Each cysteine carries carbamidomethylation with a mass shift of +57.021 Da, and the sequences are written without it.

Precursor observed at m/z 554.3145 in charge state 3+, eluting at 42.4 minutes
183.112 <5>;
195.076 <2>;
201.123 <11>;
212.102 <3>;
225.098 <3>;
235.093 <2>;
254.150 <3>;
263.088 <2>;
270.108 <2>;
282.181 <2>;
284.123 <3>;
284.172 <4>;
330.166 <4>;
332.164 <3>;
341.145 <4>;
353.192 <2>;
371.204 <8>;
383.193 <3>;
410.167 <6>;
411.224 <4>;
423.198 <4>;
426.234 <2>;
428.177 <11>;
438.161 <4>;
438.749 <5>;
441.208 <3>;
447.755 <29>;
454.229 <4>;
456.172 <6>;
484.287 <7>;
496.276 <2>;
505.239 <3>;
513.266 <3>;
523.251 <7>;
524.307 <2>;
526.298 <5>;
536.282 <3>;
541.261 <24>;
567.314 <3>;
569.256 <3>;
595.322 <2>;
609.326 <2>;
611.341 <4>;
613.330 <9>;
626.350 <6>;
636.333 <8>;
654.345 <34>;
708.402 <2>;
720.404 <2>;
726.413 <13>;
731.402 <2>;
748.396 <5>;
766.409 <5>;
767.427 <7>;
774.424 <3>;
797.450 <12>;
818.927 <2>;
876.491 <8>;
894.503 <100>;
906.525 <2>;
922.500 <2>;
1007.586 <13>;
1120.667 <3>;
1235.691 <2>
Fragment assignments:
b2-H2O 183.112
b2 201.123
int. SH 225.098
b3-H2O 254.150
int. AT[Dehydrated]D 270.108
int. IPA 282.181
y2 284.172
int. EIS 330.166
int. AAT[Dehydrated]D 341.145
y3-H2O 353.192
y3 371.204
int. AT[Dehydrated]DI 383.193
int. PALE 411.224
b5 426.234
y8-H2O 2+ 438.749
y8 2+ 447.755
y4 484.287
a6 513.266
b6-H2O 523.251
int. PALEI 524.307
b6 541.261
y5-H2O 595.322
int. PALEIS 611.341
y5 613.330
a7 626.350
b7-H2O 636.333
b7 654.345
y6-H2O 708.402
y6 726.413
b8 767.427
y15 2+ 774.424
y7 797.450
y8-H2O 876.491
y8 894.503
y9 1007.586
y10 1120.667
y11 1235.691
Ranked matches: {"ISAAT[Dehydrated]DIIPALEISHK": "70%", "ISAATD[Dehydrated]IIPALEISHK": "10%", "IS[Dehydrated]AATDIIPALEISHK": "5%"}
Measured neutral mass: 1659.922 Da

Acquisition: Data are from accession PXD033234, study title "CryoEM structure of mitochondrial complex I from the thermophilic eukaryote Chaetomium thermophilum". Organism of origin: Thermochaetoides thermophila. Experimental condition: material: purified mitochondrial complex I. Digest: trypsin. The peptide ions were fragmented by HCD; the mass spectrometer was Orbitrap Fusion Lumos.